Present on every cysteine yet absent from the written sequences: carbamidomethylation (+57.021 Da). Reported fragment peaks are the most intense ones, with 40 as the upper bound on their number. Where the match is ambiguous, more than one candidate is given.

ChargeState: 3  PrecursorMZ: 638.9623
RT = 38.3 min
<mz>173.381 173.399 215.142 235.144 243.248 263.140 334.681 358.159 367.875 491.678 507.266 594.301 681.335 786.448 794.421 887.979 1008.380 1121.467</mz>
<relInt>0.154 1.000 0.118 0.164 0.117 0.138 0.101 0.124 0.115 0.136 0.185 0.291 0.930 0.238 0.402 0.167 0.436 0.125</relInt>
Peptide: YVADEADEDLLSSFANR (fairly high)
Modifications: none; Calculated mass: 1913.8643 Da; Error: +0.4 ppm; Bond coverage: 6 of 16; Organism: Ferrimicrobium acidiphilum; Order taken from the database: Y1-V2, A3-D9, F14-R17
Assignments: 235.144 (a2) | 263.140 (b2) | 358.159 (EDL internal) | 507.266 (y4) | 594.301 (y5) | 681.335 (y6) | 794.421 (y7) | 1008.380 (b9) | 1121.467 (b10)

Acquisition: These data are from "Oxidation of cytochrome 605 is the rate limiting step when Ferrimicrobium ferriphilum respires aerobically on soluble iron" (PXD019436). organism=Ferrimicrobium acidiphilum DSM 19497. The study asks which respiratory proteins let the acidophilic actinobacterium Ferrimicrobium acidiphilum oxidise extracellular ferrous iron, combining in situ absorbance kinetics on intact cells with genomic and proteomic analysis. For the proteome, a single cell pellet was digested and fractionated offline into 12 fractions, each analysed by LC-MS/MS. Proteins were proteolysed with trypsin. Spectra were acquired by HCD fragmentation; the instrument was Orbitrap Fusion.